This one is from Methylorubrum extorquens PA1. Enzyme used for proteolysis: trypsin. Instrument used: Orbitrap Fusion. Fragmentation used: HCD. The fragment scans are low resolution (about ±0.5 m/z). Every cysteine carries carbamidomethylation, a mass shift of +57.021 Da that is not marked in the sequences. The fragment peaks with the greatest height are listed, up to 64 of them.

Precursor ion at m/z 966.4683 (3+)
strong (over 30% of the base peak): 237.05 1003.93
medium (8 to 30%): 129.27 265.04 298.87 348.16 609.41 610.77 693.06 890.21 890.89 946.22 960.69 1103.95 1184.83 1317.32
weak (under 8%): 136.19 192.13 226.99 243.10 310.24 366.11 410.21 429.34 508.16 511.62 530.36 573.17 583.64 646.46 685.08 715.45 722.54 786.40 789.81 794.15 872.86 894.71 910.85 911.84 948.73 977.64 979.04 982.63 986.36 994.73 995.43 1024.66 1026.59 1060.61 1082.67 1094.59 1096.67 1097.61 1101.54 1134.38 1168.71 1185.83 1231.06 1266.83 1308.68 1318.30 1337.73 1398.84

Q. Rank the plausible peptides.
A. TYTYYSIPEAEKNGLADSTALPFSMK (very high, 99%)

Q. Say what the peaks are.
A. y5 609.41; y6 +L 722.54; y10 1096.67; y13 +GLA 1337.73; y17²⁺ 890.21; y19²⁺ +PE 1003.93; y21²⁺ +SI 1103.95; y23²⁺ +YY 1266.83; y24²⁺ +T 1317.32; y25²⁺ +Y 1398.84; b2 +TY 265.04; b3 +T 366.11; y1-H2O 129.27; y18-H2O²⁺ 946.22; a2 237.05; b3-H2O or y3-NH3 348.16; b22-H2O²⁺ or y22²⁺ 1184.83; precursor-H2O³⁺ 960.69; immonium Y 136.19

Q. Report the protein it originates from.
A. Aconitate hydratase (acnA, A0A2N9AR27), residues 19 to 44 (other genes whose proteins hold it: 1).

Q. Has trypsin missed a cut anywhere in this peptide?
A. 1; cleavage was missed after K12.

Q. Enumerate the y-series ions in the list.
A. y5, y6, y10, y13, y17, y19, y21, y23, y24 and y25.